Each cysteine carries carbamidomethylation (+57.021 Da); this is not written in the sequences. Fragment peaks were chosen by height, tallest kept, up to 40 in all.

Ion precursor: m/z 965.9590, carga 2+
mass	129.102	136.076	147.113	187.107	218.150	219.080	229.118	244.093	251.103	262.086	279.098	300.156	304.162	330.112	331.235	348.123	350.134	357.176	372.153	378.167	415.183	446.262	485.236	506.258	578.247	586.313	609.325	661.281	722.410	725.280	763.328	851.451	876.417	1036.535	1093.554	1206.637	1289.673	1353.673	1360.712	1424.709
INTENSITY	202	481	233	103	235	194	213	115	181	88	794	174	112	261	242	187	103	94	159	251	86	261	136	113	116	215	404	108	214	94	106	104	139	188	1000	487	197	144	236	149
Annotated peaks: y1 +K 147.113 | y2 +A 218.150 | y3 +L 331.235 | y4 +D 446.262 | y5 +Y 609.325 | y6 +I 722.410 | y7 +E 851.451 | y9 +AN 1036.535 | y10 +G 1093.554 | y11 +L 1206.637 | y12 +M(+15.99) 1353.673 | y13 +A 1424.709 | b2 +YD 279.098 | b3 +V 378.167 | b5 +EA 578.247 | b6 +M(+15.99) 725.280 | y1-H2O 129.102 | y12-CH4SO 1289.673 | y13-CH4SO 1360.712 | b6-CH4SO 661.281 | a2 251.103 | internal-AM(+15.99) 219.080 | internal-VE 229.118 | internal-NE 244.093 | internal-VEA 300.156 | internal-EAM(+15.99)-H2O 330.112 | internal-EAM(+15.99) 348.123 | internal-NEI 357.176 | internal-GANE 372.153 | internal-DVEA 415.183 | Y immonium 136.076
Candidate: YDVEAM(+15.99)LGANEIYDLAK, 99%
Elemental formula: C85H131N19O30S
Calculated monoisotopic mass: 1929.9030 Da
Matched intensity: 88%
Cleavages seen: 14 of 16
Precursor neutral mass: 1929.903 Da
Residues whose order the peaks leave open: Y1-D2, A9-N10

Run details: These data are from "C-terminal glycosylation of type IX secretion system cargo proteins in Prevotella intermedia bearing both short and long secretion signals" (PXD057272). The sample was taken from Prevotella intermedia ATCC 25611 = DSM 20706. Experimental condition: strain: ATCC 25611; medium: brain-heart infusion and tryptic soy broth with hemin, vitamin K and cysteine; time: 24 h growth. Digestion of the proteins employed trypsin. Instrument | Orbitrap Fusion Lumos.